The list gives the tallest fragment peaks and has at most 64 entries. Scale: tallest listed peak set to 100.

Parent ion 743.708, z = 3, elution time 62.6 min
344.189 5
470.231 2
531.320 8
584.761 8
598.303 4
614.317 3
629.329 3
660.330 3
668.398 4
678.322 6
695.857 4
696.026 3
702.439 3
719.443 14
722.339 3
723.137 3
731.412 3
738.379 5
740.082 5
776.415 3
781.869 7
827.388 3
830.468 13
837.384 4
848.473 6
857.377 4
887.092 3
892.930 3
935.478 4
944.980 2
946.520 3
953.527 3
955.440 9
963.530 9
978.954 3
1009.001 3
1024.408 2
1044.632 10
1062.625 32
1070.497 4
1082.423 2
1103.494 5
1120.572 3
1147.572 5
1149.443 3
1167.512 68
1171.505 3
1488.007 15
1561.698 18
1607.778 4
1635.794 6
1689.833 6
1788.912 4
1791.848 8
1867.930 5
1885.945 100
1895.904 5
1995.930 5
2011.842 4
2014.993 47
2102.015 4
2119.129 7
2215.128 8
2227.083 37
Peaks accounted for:
- 1885.945: y17
- 1167.512: y10
- 2014.993: y18
- 1062.625: b10
- 1689.833: y15
- 678.322: y6
- 1867.930: y17-H2O
- 1788.912: y16
- 668.398: b6
- 776.415: b14(2+)
- 946.520: b9-NH3
ID: TLEPVKPPTVPNDYM(ox)TSPAR
Estimated confidence: 90%
Modifications: oxidation on M15
Monoisotopic mass: 2228.1147 Da
Share of listed intensity explained: 47%
Backbone bonds with an ion: 7 of 19
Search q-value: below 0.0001
Species: Homo sapiens
Order taken from the database: T1-L2, P7-V10, P11-Y14, M15-R20

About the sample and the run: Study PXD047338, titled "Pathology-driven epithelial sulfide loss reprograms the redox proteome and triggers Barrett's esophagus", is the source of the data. Sample organism: Homo sapiens. Recorded for this sample: material: esophageal biopsy. Enzyme: trypsin. Measured on timsTOF Pro 2.